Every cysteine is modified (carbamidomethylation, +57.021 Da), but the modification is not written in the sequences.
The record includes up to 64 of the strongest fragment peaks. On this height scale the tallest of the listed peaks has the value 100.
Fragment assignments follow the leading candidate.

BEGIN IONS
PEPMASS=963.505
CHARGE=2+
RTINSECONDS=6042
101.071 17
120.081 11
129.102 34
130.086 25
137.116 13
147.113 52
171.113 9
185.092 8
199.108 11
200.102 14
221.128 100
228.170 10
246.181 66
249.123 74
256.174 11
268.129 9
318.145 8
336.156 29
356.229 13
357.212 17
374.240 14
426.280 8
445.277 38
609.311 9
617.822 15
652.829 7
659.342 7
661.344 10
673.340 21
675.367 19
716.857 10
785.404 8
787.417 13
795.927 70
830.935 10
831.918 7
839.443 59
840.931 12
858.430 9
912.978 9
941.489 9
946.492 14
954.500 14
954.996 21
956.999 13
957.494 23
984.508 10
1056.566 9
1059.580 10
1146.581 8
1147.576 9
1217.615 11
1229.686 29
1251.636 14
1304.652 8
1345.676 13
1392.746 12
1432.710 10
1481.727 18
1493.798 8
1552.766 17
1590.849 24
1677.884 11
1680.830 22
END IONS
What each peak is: [(147.113, "y1 +K"), (246.181, "y2 +V"), (374.240, "y3 +Q"), (445.277, "y4 +A"), (675.367, "y6 +TE"), (946.492, "y8 +RN(deam)"), (1059.580, "y9 +L"), (1229.686, "y11 +GL"), (1392.746, "y12 +Y"), (1493.798, "y13 +T"), (1590.849, "y14 +P"), (795.927, "y14 2+"), (1677.884, "y15 +S"), (839.443, "y15 2+"), (912.978, "y16 2+ +F"), (249.123, "b2 +TF"), (336.156, "b3 +S"), (1251.636, "b11"), (1481.727, "b13 +TE"), (1552.766, "b14 +A"), (1680.830, "b15 +Q"), (129.102, "y1-H2O"), (130.086, "y1-NH3"), (228.170, "y2-H2O"), (356.229, "y3-H2O"), (357.212, "y3-NH3"), (787.417, "y14-NH3 2+"), (830.935, "y15-NH3 2+"), (318.145, "b3-H2O"), (221.128, "a2"), (954.500, "prec-H2O 2+"), (954.996, "prec-NH3 2+"), (171.113, "int(GL)"), (185.092, "int(SP)"), (199.108, "int(PT)"), (200.102, "int(AQ)"), (101.071, "imm Q"), (120.081, "imm F")]
Leading candidate: TFSPTYGLLRN(deam)TEAQVK
Probability: 0.99
Share of listed intensity explained: 77%
Bond coverage: 13 of 16
Protein match: Synemin (SYNM, O15061)
Location: 427-443
Taxon: Homo sapiens
Order not shown by the fragments: G7-L8, R10-N11, T12-E13

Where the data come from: Organism(s): Homo sapiens. Conditions of this sample: material: prostate tissue, FFPE radical prostatectomy; extract: whole cell protein extract, FASP digest; method: super-SILAC spike-in, SAX fractionation, Q Exactive. Protease used: trypsin. The spectra were recorded with HCD fragmentation.